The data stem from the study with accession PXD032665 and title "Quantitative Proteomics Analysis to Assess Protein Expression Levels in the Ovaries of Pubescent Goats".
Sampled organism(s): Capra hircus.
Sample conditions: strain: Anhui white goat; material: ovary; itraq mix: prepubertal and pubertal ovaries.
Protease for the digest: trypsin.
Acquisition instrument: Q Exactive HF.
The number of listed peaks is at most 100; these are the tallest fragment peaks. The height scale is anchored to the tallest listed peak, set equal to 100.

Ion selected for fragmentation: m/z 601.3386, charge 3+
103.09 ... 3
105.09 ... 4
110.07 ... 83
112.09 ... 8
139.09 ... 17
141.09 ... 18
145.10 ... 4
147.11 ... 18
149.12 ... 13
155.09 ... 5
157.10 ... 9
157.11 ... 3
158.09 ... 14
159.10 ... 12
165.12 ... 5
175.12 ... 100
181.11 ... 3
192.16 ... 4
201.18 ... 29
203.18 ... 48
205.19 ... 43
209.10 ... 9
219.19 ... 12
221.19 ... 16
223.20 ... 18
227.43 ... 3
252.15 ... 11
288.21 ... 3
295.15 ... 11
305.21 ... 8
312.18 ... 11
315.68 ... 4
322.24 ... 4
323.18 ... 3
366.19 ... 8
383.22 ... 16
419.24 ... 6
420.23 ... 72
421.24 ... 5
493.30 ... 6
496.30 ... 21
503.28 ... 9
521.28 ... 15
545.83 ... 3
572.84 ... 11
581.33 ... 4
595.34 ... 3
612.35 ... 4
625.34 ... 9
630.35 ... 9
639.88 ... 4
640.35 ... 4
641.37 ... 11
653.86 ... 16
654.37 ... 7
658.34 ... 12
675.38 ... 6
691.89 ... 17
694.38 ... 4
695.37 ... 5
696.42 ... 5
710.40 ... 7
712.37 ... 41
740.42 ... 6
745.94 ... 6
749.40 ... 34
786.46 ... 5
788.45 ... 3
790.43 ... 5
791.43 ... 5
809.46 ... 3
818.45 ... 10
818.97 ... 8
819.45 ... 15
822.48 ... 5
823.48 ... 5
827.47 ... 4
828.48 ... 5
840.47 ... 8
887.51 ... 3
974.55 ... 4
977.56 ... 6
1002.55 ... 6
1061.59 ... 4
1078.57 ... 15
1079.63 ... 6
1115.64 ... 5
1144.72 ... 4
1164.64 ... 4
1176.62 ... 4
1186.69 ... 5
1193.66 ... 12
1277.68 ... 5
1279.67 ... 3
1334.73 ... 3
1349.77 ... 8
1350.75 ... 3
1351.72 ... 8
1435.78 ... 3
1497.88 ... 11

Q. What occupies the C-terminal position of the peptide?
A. That is arginine (R).

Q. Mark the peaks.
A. 175.12 (y1); 312.18 (y2); 383.22 (y3); 496.30 (y4); 625.34 (y5); 712.37 (y6); 572.84 (y7(2+)); 641.37 (y8(2+)); 691.89 (y9(2+)); 420.23 (b1); 521.28 (b2); 658.34 (b3); 545.83 (b4(2+)); 653.86 (b6(2+)); 710.40 (b7(2+)); 158.09 (y1-NH3); 295.15 (y2-NH3); 366.19 (y3-NH3); 503.28 (b2-H2O); 493.30 (a2); 630.35 (a3); 595.34 (p-H2O(3+)); 181.11 (int AH-CO); 209.10 (int AH); 110.07 (imm H); 112.09 (imm R-NH3)

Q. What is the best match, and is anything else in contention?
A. (itraq8)-DTHK(itraq8)SEIAHR (0.99)

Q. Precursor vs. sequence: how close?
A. theoretical_mz=601.3425; error=-6.4 ppm.

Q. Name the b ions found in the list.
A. b1, b2, b3, b4, b6 and b7.